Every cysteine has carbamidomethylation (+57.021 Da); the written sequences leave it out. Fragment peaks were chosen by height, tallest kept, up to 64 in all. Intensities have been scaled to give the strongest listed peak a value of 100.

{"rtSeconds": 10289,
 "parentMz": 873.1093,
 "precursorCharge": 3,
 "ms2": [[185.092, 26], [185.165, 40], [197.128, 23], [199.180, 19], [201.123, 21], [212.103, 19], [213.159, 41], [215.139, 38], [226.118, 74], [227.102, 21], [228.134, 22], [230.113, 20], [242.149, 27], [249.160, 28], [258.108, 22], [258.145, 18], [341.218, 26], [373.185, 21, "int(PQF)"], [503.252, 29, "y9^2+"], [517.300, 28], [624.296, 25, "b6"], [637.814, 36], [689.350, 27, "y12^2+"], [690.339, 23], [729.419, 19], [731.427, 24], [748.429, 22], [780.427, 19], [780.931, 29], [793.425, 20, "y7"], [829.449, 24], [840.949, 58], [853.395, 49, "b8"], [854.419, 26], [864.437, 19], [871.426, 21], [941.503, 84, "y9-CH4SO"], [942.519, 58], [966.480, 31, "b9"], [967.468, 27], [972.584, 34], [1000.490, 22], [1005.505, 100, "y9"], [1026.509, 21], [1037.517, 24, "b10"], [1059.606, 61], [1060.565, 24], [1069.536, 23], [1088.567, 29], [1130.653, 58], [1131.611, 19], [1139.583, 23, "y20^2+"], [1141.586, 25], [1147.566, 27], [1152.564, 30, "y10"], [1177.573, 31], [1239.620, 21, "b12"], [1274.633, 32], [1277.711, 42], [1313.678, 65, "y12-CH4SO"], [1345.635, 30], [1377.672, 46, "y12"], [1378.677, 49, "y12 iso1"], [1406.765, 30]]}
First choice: GHSGWVTQIATTPQFPDM[+15.9949]ILSASR selected as M+1 [85%]
Formula: C115H178N32O36S
Theoretical neutral mass: 2615.2802 Da
Bonds covered: 9 of 23
Precursor neutral mass: 2616.306 Da (M+1 peak)

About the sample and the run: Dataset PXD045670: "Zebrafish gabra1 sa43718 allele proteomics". Species sampled: Danio rerio. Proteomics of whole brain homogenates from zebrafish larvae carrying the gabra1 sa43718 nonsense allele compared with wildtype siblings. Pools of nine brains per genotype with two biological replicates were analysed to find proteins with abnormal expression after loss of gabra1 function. Recorded for this sample: material: whole brain homogenate. Cleavage enzyme: trypsin. Spectrometer: Q Exactive.